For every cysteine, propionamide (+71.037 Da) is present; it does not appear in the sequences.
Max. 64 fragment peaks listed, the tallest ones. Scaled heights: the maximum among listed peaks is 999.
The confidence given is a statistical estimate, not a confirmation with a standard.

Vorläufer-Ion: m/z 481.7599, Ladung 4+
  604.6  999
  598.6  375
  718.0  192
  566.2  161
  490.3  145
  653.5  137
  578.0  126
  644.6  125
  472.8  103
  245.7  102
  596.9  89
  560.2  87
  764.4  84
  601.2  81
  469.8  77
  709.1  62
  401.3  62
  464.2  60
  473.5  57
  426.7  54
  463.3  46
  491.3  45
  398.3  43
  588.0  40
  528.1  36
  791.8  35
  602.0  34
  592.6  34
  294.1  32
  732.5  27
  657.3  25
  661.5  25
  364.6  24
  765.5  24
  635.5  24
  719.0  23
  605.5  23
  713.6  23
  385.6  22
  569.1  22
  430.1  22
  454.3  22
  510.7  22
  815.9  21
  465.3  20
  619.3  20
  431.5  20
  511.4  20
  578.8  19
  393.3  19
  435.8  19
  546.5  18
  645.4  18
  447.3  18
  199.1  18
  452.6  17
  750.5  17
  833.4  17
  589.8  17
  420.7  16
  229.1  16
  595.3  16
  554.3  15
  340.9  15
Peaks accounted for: y16³⁺ = 604.6 | y16-H2O³⁺ = 598.6 | b13²⁺ = 718.0 | y15³⁺ = 566.2 | y4 = 490.3 | b12²⁺ = 653.5 | y10²⁺ = 578.0 | b12-H2O²⁺ = 644.6 | y4²⁺ = 245.7 | b11²⁺ = 596.9 | y5-H2O = 601.2 | y4+i = 491.3 | y2 = 294.1 | y6 = 732.5 | y11²⁺ = 635.5 | b9²⁺ = 510.7 | y5 = 619.3
Candidate peptides:
#1 IDNPSKDLHATLEPVFK, 0.99
Modifications: none
Formula: C87H138N22O27
Calculated monoisotopic mass: 1923.0102 Da
Mass error: +0.2 ppm
Intensity explained: 64%
Bonds covered: 9 of 16

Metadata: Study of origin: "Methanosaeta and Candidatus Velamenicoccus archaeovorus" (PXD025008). Sample conditions: run type: fraction series; organism: Methanosaeta and Candidatus Velamenicoccus archaeovorus (enrichment culture); material: cells; medium: methanogenic medium with limonene as carbon source; extract: 10 000 S pellet (10kS cells); fraction: gel slice 10. Protein cleavage by trypsin. Peptides were fragmented with CID and the spectra were recorded on LTQ Orbitrap Velos. Expect fragment mass errors of up to 0.5 m/z.